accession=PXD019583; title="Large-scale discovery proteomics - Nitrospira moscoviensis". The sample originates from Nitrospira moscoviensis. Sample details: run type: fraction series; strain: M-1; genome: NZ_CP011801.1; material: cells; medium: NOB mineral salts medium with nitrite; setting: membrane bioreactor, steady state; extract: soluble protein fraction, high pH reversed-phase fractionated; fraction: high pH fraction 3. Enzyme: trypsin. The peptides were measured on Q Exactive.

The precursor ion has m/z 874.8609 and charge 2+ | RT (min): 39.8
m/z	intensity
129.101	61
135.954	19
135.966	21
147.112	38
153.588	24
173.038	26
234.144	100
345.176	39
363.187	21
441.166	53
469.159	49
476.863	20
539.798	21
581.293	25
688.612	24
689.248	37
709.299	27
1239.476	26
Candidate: GGGC[Carbamidomethyl]HGYQYGMAFESK
How sure: 90%
Lower-ranked matches: n/a
Mods: carbamidomethylation on C4 | Formula: C75H105N21O24S2 | Error: -0.6 ppm | Bond coverage: 7 of 15 | Protein match: Iron-sulfur cluster insertion protein ErpA 2 (erpA, A0A0K2GHP6) | Position in protein: 31-46 | Protein's organism: Nitrospira moscoviensis | Residues whose order the peaks leave open: G1-H5, G6-Y7, Q8-M11
Peak annotations:
129.101	61	y1-H2O
135.954	19	unassigned
135.966	21	unassigned
147.112	38	y1
153.588	24	unassigned
173.038	26	unassigned
234.144	100	y2
345.176	39	y3-H2O
363.187	21	y3
441.166	53	a5
469.159	49	b5
476.863	20	unassigned
539.798	21	unassigned
581.293	25	y5
688.612	24	unassigned
689.248	37	b7
709.299	27	unassigned
1239.476	26	b12